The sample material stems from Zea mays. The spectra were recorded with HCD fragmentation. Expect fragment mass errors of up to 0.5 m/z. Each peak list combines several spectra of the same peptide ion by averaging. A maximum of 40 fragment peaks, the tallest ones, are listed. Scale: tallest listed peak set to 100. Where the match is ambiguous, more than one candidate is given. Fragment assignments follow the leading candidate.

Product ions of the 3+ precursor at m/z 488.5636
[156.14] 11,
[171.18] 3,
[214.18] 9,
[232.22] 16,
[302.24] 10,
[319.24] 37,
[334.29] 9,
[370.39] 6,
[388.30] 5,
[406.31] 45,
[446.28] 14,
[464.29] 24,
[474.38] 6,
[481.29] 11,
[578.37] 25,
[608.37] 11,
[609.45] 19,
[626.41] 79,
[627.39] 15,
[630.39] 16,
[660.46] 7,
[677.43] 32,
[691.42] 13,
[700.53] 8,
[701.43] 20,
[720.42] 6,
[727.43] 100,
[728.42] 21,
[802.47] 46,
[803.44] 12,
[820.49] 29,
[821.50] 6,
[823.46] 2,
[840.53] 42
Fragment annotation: y7+ = 727.43; y6+ = 626.41; y4+ = 406.31; y8+ = 840.53; y3+ = 319.24; b7-H2O+ = 820.49; y7+ isotope = 728.42; y2+ = 232.22; y6+ isotope = 627.39; y5-NH3+ = 446.28; y3-NH3+ = 302.24; y2-H2O+ = 214.18; b7-H2O+ isotope = 821.50; y4-H2O+ = 388.30; y8-NH3+ = 823.46
Possible peptides:
  EVEEHITYGSSGR - 99%
Mods: none
Order taken from the database: E1-H5, Y8-G9, G12-R13